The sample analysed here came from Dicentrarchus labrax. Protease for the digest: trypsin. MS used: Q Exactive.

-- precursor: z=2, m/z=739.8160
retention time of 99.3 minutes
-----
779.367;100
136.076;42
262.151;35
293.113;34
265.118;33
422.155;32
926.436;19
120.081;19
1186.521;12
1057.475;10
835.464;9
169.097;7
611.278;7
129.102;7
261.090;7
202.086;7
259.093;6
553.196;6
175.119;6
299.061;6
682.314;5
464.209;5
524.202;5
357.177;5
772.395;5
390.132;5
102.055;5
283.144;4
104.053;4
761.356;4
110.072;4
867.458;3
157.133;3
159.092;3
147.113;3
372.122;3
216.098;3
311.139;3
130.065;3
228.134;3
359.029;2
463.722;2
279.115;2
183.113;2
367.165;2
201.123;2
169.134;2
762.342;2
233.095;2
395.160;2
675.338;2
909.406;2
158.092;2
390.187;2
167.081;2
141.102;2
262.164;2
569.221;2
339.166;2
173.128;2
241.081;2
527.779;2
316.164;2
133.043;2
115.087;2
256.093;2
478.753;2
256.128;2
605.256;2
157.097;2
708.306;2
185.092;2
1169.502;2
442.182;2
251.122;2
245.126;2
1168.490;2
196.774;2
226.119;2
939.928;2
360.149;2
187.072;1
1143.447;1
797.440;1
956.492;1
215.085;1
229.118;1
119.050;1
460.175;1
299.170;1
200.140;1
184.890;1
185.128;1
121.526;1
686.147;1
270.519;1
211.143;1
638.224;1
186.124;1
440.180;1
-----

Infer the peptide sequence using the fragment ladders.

The precursor at m/z 739.8160, charge 2+, has a neutral mass of 1477.617 Da.

Stepping through the y ions from the C-terminus, beginning from water plus a proton (19.018):
y1 175.119: +156.101 = R
y2 262.151: +87.032 = S
y4 464.209: +202.058 = a gap (could be A + M, or D + S, in either order)
y5 611.278: +147.069 = F
y6 682.314: +71.036 = A
y7 779.367: +97.053 = P
y8 926.436: +147.069 = F
y9 1057.475: +131.039 = M
y10 1186.521: +129.046 = E
From the final y ion to the full peptide (MH+): 292.10 = a gap (could be E + Y, in either order)

b series from the N-terminal end, starting value H+ (1.007):
b2 293.113: +292.106 = a gap (could be E + Y, in either order)
b3 422.155: +129.042 = E
b4 553.196: +131.041 = M

From these steps alone: [292.106 Da]EMFPAF[202.058 Da]SR.

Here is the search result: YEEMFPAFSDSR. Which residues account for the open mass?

YE accounts for the 292.106 gap (calc. 292.106).
SD accounts for the 202.058 gap (calc. 202.059).
The whole peptide comes to 1477.618 Da, against 1477.617 measured.

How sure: very high
Peak labels: 102.06 [imm E]; 104.05 [imm M]; 120.08 [imm F]; 136.08 [imm Y]; 141.10 [PA-28 internal]; 158.09 [y(1)-17]; 169.10 [PA internal]; 175.12 [y(1)]; 233.10 [EM-28 internal]; 241.08 [EE-18 internal]; 245.13 [y(2)-17]; 251.12 [MF-28 internal]; 259.09 [EE internal]; 261.09 [EM internal]; 262.15 [y(2)]; 265.12 [a(2)]; 279.12 [MF internal]; 293.11 [b(2)]; 316.16 [FPA internal]; 360.15 [y(3)-17]; 372.12 [EEM-18 internal]; 390.13 [EEM internal]; 390.19 [y(7)^2]; 422.16 [b(3)]; 463.72 [y(8)^2]; 464.21 [y(4)]; 553.20 [b(4)]; 605.26 [PAFSDS internal]; 611.28 [y(5)]; 682.31 [y(6)]; 761.36 [y(7)-18]; 762.34 [y(7)-17]; 779.37 [y(7)]; 909.41 [y(8)-17]; 926.44 [y(8)]; 1057.48 [y(9)]; 1169.50 [y(10)-17]; 1186.52 [y(10)]